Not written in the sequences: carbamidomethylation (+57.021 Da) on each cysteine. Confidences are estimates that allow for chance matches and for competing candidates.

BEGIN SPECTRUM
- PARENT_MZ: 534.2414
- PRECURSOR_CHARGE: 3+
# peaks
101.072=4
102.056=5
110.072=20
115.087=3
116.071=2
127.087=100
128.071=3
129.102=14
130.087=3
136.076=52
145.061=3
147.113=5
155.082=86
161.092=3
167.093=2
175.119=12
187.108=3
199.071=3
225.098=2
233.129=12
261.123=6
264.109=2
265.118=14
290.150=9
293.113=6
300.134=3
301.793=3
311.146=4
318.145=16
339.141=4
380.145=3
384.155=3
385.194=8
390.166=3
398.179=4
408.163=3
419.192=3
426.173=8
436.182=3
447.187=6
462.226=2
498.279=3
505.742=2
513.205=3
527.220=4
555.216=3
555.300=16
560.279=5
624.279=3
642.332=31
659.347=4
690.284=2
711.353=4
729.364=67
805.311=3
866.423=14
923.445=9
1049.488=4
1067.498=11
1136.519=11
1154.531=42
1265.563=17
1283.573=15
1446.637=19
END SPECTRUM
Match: GPYESGSGHSSGLGH(ox)R
Certainty: 0.75
Other candidates: none
Observed mass: 1599.702 Da
Annotation:
127.087 a2
155.082 b2
729.364 y7
136.076 immonium Y
1154.531 y12
642.332 y6
110.072 immonium H
1446.637 y14
1265.563 y13-H2O
318.145 b3
555.300 y5
1283.573 y13
265.118 YE-CO internal
866.423 y8
233.129 PY-CO internal
175.119 y1
1067.498 y11
1136.519 y12-H2O
923.445 y9
290.150 a3
385.194 y3
447.187 b4
293.113 YE internal
261.123 PY internal
102.056 immonium E
311.146 y2-NH3
1049.488 y11-H2O
339.141 GSGH internal
711.353 y7-H2O
300.134 b3-H2O
380.145 YES internal
498.279 y4
419.192 a4
145.061 SG internal
390.166 PYE internal
462.226 y9++
505.742 y10++
225.098 HS internal

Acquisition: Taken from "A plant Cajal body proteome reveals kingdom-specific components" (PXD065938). Organism of origin: Nicotiana benthamiana. The sample: material: leaf; extract: streptavidin-enriched biotinylated proteins; treatment: biotin labelling; method: Q Exactive HF, top7; pooled peak list. Protease used: trypsin. Multiply charged fragments may be listed at their singly charged m/z, since the data were charge-deconvoluted.